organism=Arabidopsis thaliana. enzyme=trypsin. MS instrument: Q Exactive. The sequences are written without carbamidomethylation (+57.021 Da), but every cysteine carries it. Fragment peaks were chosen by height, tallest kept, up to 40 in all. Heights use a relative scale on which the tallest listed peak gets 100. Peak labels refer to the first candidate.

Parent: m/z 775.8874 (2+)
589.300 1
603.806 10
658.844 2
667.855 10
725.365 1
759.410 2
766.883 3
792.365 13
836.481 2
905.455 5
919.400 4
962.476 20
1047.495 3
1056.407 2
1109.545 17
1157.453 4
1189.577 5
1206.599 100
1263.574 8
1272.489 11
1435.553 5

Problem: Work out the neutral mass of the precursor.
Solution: Computed: 1549.760 Da. Method: (m/z − 1.00728) × 2.

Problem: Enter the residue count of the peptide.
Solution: 14 amino acid residues.

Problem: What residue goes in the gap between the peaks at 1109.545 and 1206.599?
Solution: Difference 97.054, in line with proline (P) (residue mass 97.053).

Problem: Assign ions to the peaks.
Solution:
* 792.365 = y7
* 905.455 = y8 +I
* 962.476 = y9 +G
* 1109.545 = y10 +F
* 1206.599 = y11 +P
* 603.806 = y11^2+
* 667.855 = y12^2+ +K
* 725.365 = y13^2+ +D
* 589.300 = b5
* 759.410 = b7 +GI
* 1263.574 = b12
* 1189.577 = y11-NH3
* 658.844 = y12-H2O^2+
* 766.883 = parent-H2O^2+

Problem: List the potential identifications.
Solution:
1. TDKPFGINGSMDLR (secure, 99%)

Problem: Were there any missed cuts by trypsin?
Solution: It has none.

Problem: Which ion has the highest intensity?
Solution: The peak at m/z 1206.599 comes from y11, that is, the last 11 residues (PFGINGSMDLR), charge 1+.

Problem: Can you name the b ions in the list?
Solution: b5, b7 and b12.

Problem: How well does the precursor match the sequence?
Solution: Theoretical m/z 775.8852; mass error +2.8 ppm.